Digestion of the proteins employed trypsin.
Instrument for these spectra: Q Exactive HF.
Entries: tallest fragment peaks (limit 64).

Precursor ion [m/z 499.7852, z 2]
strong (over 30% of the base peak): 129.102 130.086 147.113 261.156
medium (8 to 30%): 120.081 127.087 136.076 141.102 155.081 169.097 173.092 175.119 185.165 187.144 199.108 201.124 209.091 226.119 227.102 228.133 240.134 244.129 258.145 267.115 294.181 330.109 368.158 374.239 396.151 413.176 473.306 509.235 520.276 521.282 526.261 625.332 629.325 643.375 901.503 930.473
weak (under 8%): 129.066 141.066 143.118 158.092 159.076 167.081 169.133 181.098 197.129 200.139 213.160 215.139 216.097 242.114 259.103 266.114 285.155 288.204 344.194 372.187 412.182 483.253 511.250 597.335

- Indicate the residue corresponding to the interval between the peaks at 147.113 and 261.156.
  The gap amounts to 114.043; the matching residue is asparagine (N) at residue mass 114.043.

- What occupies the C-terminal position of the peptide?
  K = lysine.

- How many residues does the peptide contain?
  Residues: 10.

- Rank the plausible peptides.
  PGSGNIVINK
How sure: 0.99

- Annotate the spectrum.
  127.087 a2
129.102 y1-H2O
130.086 y1-NH3
147.113 y1
155.081 b2
242.114 b3
244.129 y2-NH3
259.103 internal SGN
261.156 y2
285.155 internal GNI
372.187 internal SGNI
374.239 y3
396.151 b5-NH3
413.176 b5
473.306 y4
509.235 b6-NH3
526.261 b6
597.335 a7
625.332 b7
901.503 y9